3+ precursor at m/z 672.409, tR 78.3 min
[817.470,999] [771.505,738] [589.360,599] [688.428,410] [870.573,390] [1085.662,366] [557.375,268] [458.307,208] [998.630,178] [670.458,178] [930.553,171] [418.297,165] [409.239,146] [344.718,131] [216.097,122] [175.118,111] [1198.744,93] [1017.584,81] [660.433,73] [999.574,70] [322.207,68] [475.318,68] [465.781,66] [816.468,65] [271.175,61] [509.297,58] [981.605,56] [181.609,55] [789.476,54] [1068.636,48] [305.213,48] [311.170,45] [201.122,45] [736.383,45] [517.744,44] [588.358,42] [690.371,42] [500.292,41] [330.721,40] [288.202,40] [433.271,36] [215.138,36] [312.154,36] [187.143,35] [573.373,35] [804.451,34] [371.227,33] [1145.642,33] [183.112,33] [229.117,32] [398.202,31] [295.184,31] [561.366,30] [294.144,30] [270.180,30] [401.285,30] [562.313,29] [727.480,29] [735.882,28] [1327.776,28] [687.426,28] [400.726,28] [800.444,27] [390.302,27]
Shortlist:
- [+304.2071]-IGNVEISQVTIVGIIR (almost certain)
Mods: a TMTpro tag on the N-terminus; Chemical formula: C84[13C]7H160N22[15N]2O26; Intensity explained: 82%; Backbone bonds with an ion: 15 of 15; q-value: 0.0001; Species: Homo sapiens; Measured neutral mass: 2014.205 Da; Order not shown by the fragments: none
Peak annotations: 175.118 y1, 183.112 internal IS-H2O, 187.143 internal TI-CO, 201.122 internal IS, 215.138 internal TI, 216.097 internal SQ, 229.117 internal VE, 270.180 internal IVG, 271.175 y2-NH3, 288.202 y2, 305.213 intact tag, 371.227 internal TIVG, 390.302 a1, 401.285 y3, 418.297 b1, 458.307 y4, 475.318 b2, 557.375 y5, 561.366 a3, 589.360 b3, 660.433 a4, 670.458 y6, 688.428 b4, 771.505 y7, 789.476 a5, 800.444 b5-NH3, 817.470 b5, 870.573 y8, 930.553 b6, 981.605 y9-NH3, 998.630 y9, 999.574 b7-H2O, 1017.584 b7, 1068.636 y10-NH3, 1085.662 y10, 1145.642 b8, 1198.744 y11

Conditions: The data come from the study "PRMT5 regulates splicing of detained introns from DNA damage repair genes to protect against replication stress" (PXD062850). organism=Homo sapiens. Conditions of this sample: material: Merkel cell carcinoma cells. Proteins were cut into peptides with trypsin. These are HCD spectra acquired on Orbitrap Eclipse.